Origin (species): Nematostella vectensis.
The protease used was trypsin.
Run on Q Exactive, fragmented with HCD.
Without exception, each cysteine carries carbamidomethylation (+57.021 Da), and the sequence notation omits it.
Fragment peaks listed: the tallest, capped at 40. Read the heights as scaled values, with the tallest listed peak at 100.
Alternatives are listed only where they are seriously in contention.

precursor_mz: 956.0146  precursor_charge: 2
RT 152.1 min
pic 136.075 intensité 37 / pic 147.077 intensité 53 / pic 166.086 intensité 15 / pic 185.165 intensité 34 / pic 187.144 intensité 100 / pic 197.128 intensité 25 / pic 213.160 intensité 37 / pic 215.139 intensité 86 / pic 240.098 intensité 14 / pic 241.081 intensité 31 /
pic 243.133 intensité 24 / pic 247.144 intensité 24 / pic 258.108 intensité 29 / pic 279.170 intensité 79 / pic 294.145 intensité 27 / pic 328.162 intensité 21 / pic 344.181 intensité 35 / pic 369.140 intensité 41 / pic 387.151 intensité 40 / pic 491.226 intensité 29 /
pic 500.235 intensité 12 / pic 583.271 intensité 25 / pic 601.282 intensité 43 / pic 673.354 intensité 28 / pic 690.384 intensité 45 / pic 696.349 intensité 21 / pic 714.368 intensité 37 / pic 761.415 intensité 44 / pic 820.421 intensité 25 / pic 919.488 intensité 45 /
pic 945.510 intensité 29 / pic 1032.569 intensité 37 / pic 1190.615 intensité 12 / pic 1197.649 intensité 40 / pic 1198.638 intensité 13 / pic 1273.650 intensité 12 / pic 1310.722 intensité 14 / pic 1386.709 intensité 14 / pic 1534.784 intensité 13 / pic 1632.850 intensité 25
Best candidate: TLEEQISAASDKLFVLF
Confidence: 99%
Close rivals: n/a
Mods: none
Error: +5.7 ppm
Explained intensity: 62%
Cleavages seen: 7 of 16
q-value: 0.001
Protein: Transaldolase (NEMVEDRAFT_v1g177058, A7RF51)
Location: 65-81
Species: Nematostella vectensis
Neutral mass: 1910.015 Da
Peptide ends: one end was not made by the enzyme
Order not fixed by the main ion series: T1-L2, E4-Q5, S7-L13, F14-V15
Marked peaks: 166.086 = y1 | 279.170 = y2 | 1197.649 = y11 | 1310.722 = y12 | 215.139 = b2 | 344.181 = b3 | 601.282 = b5 | 714.368 = b6 | 1386.709 = b13 | 1632.850 = b15 | 197.128 = b2-H2O | 583.271 = b5-H2O | 696.349 = b6-H2O | 187.144 = a2 | 185.165 = internal-VL-CO | 213.160 = internal-VL | 240.098 = internal-EQ-H2O | 243.133 = internal-LE | 247.144 = internal-FV | 258.108 = internal-EQ | 369.140 = internal-EEQ-H2O | 387.151 = internal-EEQ | 500.235 = internal-LEEQ